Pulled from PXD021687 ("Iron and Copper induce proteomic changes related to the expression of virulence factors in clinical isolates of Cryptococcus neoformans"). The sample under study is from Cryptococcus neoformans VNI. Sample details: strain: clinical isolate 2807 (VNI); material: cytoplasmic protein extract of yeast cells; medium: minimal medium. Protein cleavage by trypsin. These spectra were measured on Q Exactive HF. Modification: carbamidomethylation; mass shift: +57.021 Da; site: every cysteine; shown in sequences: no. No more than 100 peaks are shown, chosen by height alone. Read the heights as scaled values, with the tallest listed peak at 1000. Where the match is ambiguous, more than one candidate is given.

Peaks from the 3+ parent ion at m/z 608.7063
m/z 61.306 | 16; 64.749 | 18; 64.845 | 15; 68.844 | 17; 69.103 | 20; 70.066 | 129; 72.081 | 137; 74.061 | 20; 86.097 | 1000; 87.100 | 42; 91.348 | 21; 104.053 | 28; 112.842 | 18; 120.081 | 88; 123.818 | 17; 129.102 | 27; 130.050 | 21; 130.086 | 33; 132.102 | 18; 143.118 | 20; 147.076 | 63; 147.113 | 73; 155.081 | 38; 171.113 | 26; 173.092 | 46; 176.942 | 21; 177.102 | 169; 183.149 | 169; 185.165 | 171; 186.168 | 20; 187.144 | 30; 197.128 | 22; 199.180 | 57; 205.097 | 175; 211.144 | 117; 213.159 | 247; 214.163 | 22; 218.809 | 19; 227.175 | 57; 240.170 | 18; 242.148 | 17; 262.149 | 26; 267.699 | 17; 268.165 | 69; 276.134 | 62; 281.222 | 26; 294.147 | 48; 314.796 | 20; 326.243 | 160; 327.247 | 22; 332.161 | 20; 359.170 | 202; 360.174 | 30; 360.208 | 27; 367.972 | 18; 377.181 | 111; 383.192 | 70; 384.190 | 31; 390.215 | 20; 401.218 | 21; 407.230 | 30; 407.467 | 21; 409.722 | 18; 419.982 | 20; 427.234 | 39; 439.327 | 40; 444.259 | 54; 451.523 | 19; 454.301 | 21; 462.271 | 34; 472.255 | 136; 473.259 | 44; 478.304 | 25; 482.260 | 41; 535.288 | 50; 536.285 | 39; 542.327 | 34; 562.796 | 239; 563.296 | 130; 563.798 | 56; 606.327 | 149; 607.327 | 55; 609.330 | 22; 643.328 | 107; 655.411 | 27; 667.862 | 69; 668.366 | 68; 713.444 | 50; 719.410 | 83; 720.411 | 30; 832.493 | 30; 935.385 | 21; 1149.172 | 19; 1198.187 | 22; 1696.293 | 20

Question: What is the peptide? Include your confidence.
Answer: VLLIGAGPTGLILAQLM[Oxidation]K (0.99)

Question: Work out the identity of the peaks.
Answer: imm. P 70.066 | imm. V 72.081 | y1^2 74.061 | imm. L/I 86.097 | imm. L/I 13C 87.100 | imm. M 104.053 | y1-H2O 129.102 | y1-NH3 130.086 | internal IG-CO 143.118 | y1 147.113 | internal GP 155.081 | internal IG 171.113 | a2 185.165 | a2 13C 186.168 | internal LL-CO 199.180 | b2 213.159 | b2 13C 214.163 | internal LL 227.175 | internal QL 242.148 | y2 294.147 | b3 326.243 | b3 13C 327.247 | y6^2 360.208 | y3 407.230 | b4 439.327 | y4 535.288 | y5-CH4SO 542.327 | y5 606.327 | y5 13C 607.327 | y6-CH4SO 655.411 | y6 719.410 | y6 13C 720.411 | y7 832.493

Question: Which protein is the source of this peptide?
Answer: Chlorophyll synthesis pathway protein BchC (CNAG_01558, J9VU15), residues 167 to 184.